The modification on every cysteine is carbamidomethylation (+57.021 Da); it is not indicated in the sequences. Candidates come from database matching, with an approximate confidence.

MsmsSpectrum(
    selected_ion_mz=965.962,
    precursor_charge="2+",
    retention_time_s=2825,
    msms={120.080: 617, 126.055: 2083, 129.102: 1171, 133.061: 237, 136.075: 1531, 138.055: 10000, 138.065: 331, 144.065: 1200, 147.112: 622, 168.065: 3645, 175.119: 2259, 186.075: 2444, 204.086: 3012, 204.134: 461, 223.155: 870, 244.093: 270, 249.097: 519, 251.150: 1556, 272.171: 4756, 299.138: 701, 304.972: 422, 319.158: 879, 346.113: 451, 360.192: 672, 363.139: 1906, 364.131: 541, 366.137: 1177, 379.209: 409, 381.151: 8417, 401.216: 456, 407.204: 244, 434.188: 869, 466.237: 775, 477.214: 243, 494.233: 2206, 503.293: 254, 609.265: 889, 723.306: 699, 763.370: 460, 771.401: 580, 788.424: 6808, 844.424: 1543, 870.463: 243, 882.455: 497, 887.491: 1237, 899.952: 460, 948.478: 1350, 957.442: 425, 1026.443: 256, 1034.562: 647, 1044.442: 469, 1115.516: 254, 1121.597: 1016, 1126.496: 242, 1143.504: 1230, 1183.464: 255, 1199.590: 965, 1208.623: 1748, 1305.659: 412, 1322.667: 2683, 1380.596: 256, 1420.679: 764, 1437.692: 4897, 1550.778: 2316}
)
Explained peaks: 175.12 is y1; 503.29 is y4; 788.42 is y7; 887.49 is y8; 1034.56 is y9; 1121.60 is y10; 1208.62 is y11; 1322.67 is y12; 1437.69 is y13; 1550.78 is y14; 844.42 is y15^2; 244.09 is b2; 381.15 is b3; 494.23 is b4; 609.27 is b5; 723.31 is b6; 1044.44 is b9; 1143.50 is b10; 771.40 is y7-17; 870.46 is y8-17; 1420.68 is y13-17; 363.14 is b3-18; 477.21 is b4-17; 466.24 is a4; 1115.52 is a10; 957.44 is p-17^2; 223.16 is internal HL-28; 251.15 is internal HL; 379.21 is internal QHL; 120.08 is imm F
Top candidate: DQHLN(deam)NSSFVPSTSLQR
Reliability: 0.99
PTMs: deamidation on N5; Share of listed intensity explained: 53%; Backbone bonds with an ion: 11 of 16; From protein: Pericentriolar material 1 protein (Pcm1, Q9R0L6); Residues: 422-438; Observed mass: 1929.909 Da; Order not shown by the fragments: D1-Q2, P11-T13, S14-Q16

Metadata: Species sampled: Mus musculus. Sample conditions: material: male germ cells; time: round spermatids; fraction: fraction 1. Digestion of the proteins employed trypsin. MS/MS on Q Exactive HF, fragmentation by HCD.